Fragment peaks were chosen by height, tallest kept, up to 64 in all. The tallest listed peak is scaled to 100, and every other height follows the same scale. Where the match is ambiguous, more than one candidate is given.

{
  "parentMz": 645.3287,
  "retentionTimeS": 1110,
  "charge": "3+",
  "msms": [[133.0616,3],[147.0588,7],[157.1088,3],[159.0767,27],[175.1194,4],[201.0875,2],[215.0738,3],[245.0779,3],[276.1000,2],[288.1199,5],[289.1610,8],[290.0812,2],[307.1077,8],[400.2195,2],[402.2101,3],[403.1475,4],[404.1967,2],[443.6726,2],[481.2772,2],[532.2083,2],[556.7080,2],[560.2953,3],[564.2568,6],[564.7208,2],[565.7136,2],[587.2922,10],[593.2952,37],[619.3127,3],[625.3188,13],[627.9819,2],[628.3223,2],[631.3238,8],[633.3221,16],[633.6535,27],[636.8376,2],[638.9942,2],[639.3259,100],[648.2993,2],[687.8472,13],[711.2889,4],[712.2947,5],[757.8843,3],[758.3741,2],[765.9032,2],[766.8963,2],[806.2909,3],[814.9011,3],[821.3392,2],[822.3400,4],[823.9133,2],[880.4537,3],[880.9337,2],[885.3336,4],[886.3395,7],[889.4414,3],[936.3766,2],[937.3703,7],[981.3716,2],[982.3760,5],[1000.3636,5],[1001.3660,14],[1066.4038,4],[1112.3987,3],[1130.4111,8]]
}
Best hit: SASRPARPGPAPGGDRDGGR [0.90]
Calculated mass: 1932.9627 Da; Error: +0.8 ppm; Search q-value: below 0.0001; Protein's organism: Ectocarpus siliculosus; Order taken from the database: S1-A2, S3-R4, P5-D15
Assigned peaks: 157.11 is y1-H2O, 159.08 is b2, 175.12 is y1, 289.16 is y3, 402.21 is b4, 404.20 is y4, 560.30 is y5, 639.33 is p-H2O^3+, 687.85 is b15^2+, 757.88 is y16-H2O^2+, 758.37 is y16-NH3^2+, 765.90 is b16^2+, 766.90 is y16^2+, 814.90 is b17-NH3^2+

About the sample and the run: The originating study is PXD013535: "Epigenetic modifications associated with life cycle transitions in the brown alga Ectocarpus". Sample: Ectocarpus siliculosus. Experimental condition: strain: Ec32; material: histones from isolated nuclei; extract: acid-extracted histones, SDS-PAGE gel band, protease digest. The proteins were cleaved with trypsin. The instrument in this experiment was Q Exactive HF-X; ions were fragmented by HCD.